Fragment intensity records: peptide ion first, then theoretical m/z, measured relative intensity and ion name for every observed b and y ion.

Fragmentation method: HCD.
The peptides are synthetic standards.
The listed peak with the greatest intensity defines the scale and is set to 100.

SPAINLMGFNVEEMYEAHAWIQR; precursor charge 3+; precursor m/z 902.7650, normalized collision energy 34
(175.119,100) y1
(185.092,44) b2
(256.129,76) b3
(303.178,12) y2
(369.213,14) b4
(416.262,7) y3
(483.256,12) b5
(596.340,8) b6
(602.341,25) y4
(673.378,18) y5
(810.437,62) y6
(881.474,26) y7
(1010.517,16) y8
(1173.580,20) y9
(1304.620,11) y10
(1562.706,25) y12

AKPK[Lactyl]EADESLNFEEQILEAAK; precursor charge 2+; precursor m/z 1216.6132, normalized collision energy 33
(147.113,24) y1
(200.139,32) b2
(218.150,30) y2
(289.187,89) y3
(418.230,31) y4
(531.314,100) y5
(1030.542,40) y9
(1291.653,33) y11

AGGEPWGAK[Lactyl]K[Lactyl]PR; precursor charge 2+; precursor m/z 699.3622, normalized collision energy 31
(129.066,10) b2
(175.119,8) y1
(186.087,26) b3
(272.172,25) y2
(315.130,20) b4
(400.735,1) y6 2+
(463.722,1) b9 2+
(472.288,19) y3
(493.775,15) y7 2+
(542.301,100) y8 2+
(598.262,6) b6
(612.306,2) b11 2+
(635.333,2) y10 2+
(655.283,2) b7
(663.844,1) y11 2+
(672.404,20) y4
(726.321,3) b8
(743.441,17) y5
(800.462,80) y6
(926.437,2) b9
(986.542,22) y7
(1083.595,70) y8
(1126.553,1) b10
(1212.637,1) y9
(1269.659,1) y10

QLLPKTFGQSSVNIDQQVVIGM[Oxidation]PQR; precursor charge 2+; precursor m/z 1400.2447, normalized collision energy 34
(175.119,12) y1
(242.150,20) b2
(355.234,2) b3
(717.371,2) y6
(992.529,2) b18 2+
(1043.567,2) y9
(1098.605,2) b20 2+
(1171.625,4) y10
(1336.215,9) y24 2+
(1400.753,100) b13

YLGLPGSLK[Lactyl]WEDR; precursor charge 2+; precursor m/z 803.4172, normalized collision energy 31
(175.119,29) y1
(277.155,49) b2
(290.146,10) y2
(334.176,86) b3
(419.188,1) y3
(447.260,7) b4
(544.313,1) b5
(580.291,28) y9 2+
(601.334,2) b6
(605.268,4) y4
(636.833,2) y10 2+
(805.384,9) y5
(918.468,7) y6
(1005.500,4) y7
(1062.521,9) y8
(1159.574,100) y9
(1329.680,14) y11

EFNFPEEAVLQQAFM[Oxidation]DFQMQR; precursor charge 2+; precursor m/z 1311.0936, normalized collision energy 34
(175.119,73) y1
(277.118,47) b2
(391.161,37) b3
(709.345,100) y5
(1118.476,34) y8
(1317.571,31) y10